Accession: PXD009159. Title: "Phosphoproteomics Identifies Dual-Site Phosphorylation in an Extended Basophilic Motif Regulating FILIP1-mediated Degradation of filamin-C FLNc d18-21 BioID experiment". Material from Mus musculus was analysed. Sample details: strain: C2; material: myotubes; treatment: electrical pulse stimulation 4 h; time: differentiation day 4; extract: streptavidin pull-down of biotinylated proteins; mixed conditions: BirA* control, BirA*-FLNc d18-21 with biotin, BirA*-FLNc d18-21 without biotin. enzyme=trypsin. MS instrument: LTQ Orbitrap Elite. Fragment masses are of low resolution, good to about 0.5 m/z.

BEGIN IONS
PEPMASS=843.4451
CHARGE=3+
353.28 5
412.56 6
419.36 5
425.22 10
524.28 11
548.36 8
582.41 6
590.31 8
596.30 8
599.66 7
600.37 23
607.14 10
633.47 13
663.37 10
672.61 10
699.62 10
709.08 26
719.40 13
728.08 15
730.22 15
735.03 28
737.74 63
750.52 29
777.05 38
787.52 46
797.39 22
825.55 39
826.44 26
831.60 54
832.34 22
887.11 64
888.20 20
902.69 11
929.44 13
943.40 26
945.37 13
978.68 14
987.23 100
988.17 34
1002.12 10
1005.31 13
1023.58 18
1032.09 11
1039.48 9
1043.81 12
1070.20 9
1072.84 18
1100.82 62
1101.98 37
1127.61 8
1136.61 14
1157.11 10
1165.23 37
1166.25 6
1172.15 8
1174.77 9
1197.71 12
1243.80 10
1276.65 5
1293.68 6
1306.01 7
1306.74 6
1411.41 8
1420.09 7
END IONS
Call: EAGAGGLSIAVEGPSK[+8.0142]AEIAFEDR[+10.0083]K[+8.0142]
Conf.: very likely
PTMs: a heavy SILAC label on K16, a heavy SILAC label on R24 and a heavy SILAC label on K25; Chemical formula: C90[13C]18H176N22[15N]8O38; Error: +0.2 ppm; Bond coverage: 9 of 24; Source protein: Filamin-C (Flnc, Q8VHX6); Position in protein: 2342-2366; Neutral mass: 2527.313 Da; Order not shown by the fragments: E1-A2, A10-E12, P14-K25
Ion assignments: 709.08 y12++; 737.74 y13++; 887.11 y16++; 943.40 y17++; 987.23 y18++; 1043.81 y19++; 1100.82 y21++; 1136.61 y22++; 777.05 y23+++; 419.36 y3-NH3; 425.22 b6-H2O; 596.30 b14-H2O++